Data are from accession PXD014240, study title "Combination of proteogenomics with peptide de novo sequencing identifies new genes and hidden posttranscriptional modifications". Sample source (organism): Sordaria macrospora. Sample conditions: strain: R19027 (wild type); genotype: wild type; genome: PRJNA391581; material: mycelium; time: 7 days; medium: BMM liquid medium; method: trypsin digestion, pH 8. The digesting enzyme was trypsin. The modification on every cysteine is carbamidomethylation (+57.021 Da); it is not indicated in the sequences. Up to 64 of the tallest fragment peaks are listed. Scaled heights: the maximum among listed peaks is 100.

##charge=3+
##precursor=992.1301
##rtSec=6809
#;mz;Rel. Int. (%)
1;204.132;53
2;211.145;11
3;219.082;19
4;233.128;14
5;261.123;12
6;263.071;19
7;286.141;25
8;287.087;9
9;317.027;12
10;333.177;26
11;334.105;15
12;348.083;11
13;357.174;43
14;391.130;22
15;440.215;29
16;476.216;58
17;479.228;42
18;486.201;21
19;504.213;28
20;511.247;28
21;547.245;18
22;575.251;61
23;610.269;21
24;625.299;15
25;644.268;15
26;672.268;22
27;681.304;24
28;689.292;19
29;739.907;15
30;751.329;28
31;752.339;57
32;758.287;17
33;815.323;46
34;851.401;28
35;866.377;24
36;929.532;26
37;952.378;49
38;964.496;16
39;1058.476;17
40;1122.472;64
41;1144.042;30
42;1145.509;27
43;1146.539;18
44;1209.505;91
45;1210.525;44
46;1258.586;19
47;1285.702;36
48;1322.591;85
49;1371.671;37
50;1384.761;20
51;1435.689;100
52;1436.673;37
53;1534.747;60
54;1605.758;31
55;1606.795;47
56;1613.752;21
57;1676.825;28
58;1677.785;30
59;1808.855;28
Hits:
1. AM(ox)DGLANPYFAMAAVLLSGIHGYM(ox)DGEK (99%)
Mods: oxidation on M2 and oxidation on M24; Formula: C131H200N32O41S3; Theoretical neutral mass: 2973.3711 Da; Backbone bonds with an ion: 15 of 27; Protein: Glutamine synthetase (SMACR_07837, A0A8S8ZSJ5); Location: 790-817; Measured neutral mass: 2973.368 Da
Annotation:
mz,ion
219.082,b2
233.128,int PY-CO
261.123,int PY
263.071,int M(ox)D
286.141,int DGL
333.177,y3
334.105,b3
357.174,int DGLA
391.130,b4
440.215,b5-CH4SO
476.216,a5
479.228,int PYFA
486.201,b5-H2O
504.213,b5
511.247,b6-CH4SO
575.251,b6
610.269,int PYFAM
672.268,b7-NH3
681.304,int PYFAMA
689.292,b7
751.329,y7-CH4SO
815.323,y7
952.378,y8
1122.472,y10
1209.505,y11
1322.591,y12
1435.689,y13
1534.747,y14
1676.825,y16